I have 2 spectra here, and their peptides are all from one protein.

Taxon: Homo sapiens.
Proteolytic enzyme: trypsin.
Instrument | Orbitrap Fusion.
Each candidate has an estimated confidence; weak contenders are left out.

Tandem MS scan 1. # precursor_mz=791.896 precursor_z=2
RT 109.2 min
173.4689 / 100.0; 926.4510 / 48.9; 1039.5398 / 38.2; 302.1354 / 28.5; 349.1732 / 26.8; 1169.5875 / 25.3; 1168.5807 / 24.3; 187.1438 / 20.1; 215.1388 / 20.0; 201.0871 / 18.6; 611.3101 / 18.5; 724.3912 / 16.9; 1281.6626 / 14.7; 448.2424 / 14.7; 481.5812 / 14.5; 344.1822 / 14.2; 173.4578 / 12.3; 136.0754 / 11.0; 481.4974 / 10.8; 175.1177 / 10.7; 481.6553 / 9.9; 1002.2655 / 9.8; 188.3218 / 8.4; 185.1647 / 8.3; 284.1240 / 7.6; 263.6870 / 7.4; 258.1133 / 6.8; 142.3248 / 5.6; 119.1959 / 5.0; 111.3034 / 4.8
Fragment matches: 349.17 = y3 +SDK; 448.24 = y4 +V; 611.31 = y5 +Y; 724.39 = y6 +L; 926.45 = y8 +SD; 1039.54 = y9 +L; 1168.58 = y10 +E; 1281.66 = y11 +L; 201.09 = b2 +AE; 302.14 = b3 +T; 284.12 = b3-H2O; 187.14 = internal TL-CO; 215.14 = internal TL; 344.18 = internal ETL; 136.08 = immonium Y; 1169.59 = y10 isotope
Ranking: {"AETLELSDLYVSDK": 0.99}

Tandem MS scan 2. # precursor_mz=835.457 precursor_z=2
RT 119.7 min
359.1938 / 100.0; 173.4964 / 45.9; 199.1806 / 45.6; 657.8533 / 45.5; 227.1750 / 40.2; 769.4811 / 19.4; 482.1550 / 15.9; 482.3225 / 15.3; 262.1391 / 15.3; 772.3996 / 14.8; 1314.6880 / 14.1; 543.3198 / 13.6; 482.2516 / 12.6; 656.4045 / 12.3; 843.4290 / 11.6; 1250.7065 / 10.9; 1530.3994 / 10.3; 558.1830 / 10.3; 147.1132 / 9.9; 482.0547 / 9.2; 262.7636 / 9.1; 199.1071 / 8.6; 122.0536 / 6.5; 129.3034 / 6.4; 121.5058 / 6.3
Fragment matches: 147.11 = y1 +K; 262.14 = y2 +D; 359.19 = y3 +P; 543.32 = y5 +AI; 656.40 = y6 +L; 769.48 = y7 +L; 1314.69 = y12; 657.85 = y12 2+; 227.18 = b2 +LL; 1250.71 = y12-CH4SO; 199.18 = a2
Ranking: {"LLEPSDM[Oxidation]VLLAIPDK": 0.99}

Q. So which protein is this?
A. EH domain-binding protein 1 (EHBP1, Q8NDI1).

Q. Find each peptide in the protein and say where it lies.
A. LLEPSDMVLLAIPDK (519-533), AETLELSDLYVSDK (692-705).

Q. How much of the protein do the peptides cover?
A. 29 of 1231 residues covered (2%).